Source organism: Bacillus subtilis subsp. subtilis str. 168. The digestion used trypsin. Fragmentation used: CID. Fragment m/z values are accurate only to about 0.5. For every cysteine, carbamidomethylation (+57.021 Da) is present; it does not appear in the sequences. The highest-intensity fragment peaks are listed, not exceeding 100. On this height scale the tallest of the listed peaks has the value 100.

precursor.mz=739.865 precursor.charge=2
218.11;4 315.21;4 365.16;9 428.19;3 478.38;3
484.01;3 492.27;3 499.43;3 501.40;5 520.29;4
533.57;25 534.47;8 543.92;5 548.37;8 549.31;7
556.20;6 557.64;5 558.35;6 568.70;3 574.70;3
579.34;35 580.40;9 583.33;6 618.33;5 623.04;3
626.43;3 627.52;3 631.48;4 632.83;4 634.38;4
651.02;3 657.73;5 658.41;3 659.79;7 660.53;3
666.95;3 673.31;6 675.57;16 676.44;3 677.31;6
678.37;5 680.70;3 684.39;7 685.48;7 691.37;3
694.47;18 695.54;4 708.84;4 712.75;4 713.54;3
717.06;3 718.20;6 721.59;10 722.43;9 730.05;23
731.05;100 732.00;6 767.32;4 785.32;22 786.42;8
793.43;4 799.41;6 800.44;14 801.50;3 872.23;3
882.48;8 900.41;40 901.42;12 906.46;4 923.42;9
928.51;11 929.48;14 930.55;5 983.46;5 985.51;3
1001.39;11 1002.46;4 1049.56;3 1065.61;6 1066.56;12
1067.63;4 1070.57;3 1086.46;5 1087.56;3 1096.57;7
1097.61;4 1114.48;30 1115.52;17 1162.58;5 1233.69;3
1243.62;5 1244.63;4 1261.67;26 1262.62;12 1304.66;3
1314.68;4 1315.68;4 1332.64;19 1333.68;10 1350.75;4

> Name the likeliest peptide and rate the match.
{"ENVGRGGDDTLFAK": 0.99}

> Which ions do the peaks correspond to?
218.11 [y2] | 365.16 [y3] | 478.38 [y4] | 579.34 [y5] | 694.47 [y6] | 923.42 [y9] | 618.33 [y12++] | 675.57 [y13++] | 556.20 [b5] | 785.32 [b8] | 900.41 [b9] | 1001.39 [b10] | 1114.48 [b11] | 1261.67 [b12] | 1332.64 [b13] | 677.31 [y6-NH3] | 906.46 [y9-NH3] | 767.32 [b8-H2O] | 882.48 [b9-H2O] | 983.46 [b10-H2O] | 1096.57 [b11-H2O] | 1243.62 [b12-H2O] | 1314.68 [b13-H2O] | 315.21 [a3] | 1086.46 [a11] | 731.05 [prec-H2O++] | 580.40 [y5 M+1] | 695.54 [y6 M+1] | 786.42 [b8 M+1] | 901.42 [b9 M+1] | 1002.46 [b10 M+1] | 1115.52 [b11 M+1] | 1262.62 [b12 M+1] | 1333.68 [b13 M+1]